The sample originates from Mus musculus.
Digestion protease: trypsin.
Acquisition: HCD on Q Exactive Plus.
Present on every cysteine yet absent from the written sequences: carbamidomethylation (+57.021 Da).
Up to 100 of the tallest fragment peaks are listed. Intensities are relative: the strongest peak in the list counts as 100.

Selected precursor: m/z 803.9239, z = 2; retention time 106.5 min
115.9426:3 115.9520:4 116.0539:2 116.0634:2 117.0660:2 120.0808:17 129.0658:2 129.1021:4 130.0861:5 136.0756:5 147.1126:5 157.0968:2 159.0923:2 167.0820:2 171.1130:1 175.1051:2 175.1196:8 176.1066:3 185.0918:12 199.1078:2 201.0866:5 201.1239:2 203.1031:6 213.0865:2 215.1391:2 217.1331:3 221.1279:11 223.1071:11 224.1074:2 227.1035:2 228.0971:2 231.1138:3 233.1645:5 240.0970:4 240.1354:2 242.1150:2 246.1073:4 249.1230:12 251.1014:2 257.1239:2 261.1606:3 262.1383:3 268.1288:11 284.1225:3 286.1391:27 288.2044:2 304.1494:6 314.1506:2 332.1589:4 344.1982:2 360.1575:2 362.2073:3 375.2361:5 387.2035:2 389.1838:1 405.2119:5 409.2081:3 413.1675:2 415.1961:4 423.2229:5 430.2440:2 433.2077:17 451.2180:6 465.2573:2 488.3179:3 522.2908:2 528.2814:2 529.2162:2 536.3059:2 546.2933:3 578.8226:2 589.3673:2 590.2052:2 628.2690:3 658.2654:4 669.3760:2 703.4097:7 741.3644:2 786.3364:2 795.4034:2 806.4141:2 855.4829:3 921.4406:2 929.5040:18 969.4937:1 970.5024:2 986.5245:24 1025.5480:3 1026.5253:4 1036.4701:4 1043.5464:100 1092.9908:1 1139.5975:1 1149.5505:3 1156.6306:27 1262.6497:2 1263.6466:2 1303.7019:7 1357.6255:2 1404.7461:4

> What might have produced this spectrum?
TTTFIGGPENTLSLR
Match probability: 99%

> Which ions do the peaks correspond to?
{"175.1196": "y1 +R", "288.2044": "y2 +L", "375.2361": "y3 +S", "488.3179": "y4 +L", "589.3673": "y5 +T", "703.4097": "y6 +N", "929.5040": "y8 +PE", "465.2573": "y8^2", "986.5245": "y9 +G", "1043.5464": "y10 +G", "1156.6306": "y11 +I", "578.8226": "y11^2", "1303.7019": "y12 +F", "1404.7461": "y13 +T", "203.1031": "b2 +TT", "304.1494": "b3 +T", "451.2180": "b4 +F", "969.4937": "y9-NH3", "1025.5480": "y10-H2O", "1026.5253": "y10-NH3", "1139.5975": "y11-NH3", "185.0918": "b2-H2O", "286.1391": "b3-H2O", "433.2077": "b4-H2O", "546.2933": "b5-H2O", "175.1051": "a2", "423.2229": "a4", "795.4034": "prec-NH3^2", "171.1130": "internal IG", "199.1078": "internal PE-CO", "201.1239": "internal LS", "215.1391": "internal TL", "221.1279": "internal TF-CO", "227.1035": "internal PE", "231.1138": "internal TF-H2O", "233.1645": "internal FI-CO", "249.1230": "internal TF", "261.1606": "internal FI", "284.1225": "internal GPE", "344.1982": "internal TFI-H2O", "362.2073": "internal TFI", "120.0808": "F immonium", "970.5024": "y9-NH3 isotope"}

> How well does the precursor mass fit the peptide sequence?
Error in ppm: -1.9 (calculated m/z 803.9254).

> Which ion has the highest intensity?
The peak at m/z 1043.5464 is y10: the last 10 residues (GGPENTLSLR), charge 1+.